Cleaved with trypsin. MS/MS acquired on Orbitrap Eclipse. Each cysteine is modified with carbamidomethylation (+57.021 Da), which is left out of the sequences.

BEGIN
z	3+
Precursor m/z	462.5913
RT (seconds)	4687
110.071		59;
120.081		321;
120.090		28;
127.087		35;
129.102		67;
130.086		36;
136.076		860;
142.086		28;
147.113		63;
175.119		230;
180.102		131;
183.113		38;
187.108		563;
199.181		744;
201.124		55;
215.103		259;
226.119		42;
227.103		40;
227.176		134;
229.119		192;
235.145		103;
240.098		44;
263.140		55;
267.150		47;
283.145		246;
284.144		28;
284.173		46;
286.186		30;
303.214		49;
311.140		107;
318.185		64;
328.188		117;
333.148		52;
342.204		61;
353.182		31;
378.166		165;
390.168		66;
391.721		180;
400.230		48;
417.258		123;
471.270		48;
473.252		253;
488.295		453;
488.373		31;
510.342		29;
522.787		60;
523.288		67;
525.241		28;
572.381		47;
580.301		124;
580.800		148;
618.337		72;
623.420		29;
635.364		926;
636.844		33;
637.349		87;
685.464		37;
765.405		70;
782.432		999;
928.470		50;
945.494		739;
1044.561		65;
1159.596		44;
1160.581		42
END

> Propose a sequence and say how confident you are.
LLDVYFFANKR (confidence 99%)

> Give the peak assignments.
175.119 (y1) | 303.214 (y2) | 417.258 (y3) | 488.295 (y4) | 635.364 (y5) | 318.185 (y5^2) | 782.432 (y6) | 391.721 (y6^2) | 945.494 (y7) | 473.252 (y7^2) | 1044.561 (y8) | 522.787 (y8^2) | 1159.596 (y9) | 580.301 (y9^2) | 636.844 (y10^2) | 227.176 (b2) | 342.204 (b3) | 286.186 (y2-17) | 400.230 (y3-17) | 471.270 (y4-17) | 618.337 (y5-17) | 765.405 (y6-17) | 928.470 (y7-17) | 199.181 (a2) | 187.108 (internal-DV-28) | 201.124 (internal-LD-28) | 215.103 (internal-DV) | 229.119 (internal-LD) | 235.145 (internal-VY-28) | 263.140 (internal-VY) | 283.145 (internal-YF-28) | 311.140 (internal-YF) | 328.188 (internal-LDV) | 378.166 (internal-DVY) | 120.081 (immonium F) | 136.076 (immonium Y) | 523.288 (y8^2 iso1) | 580.800 (y9^2 iso1)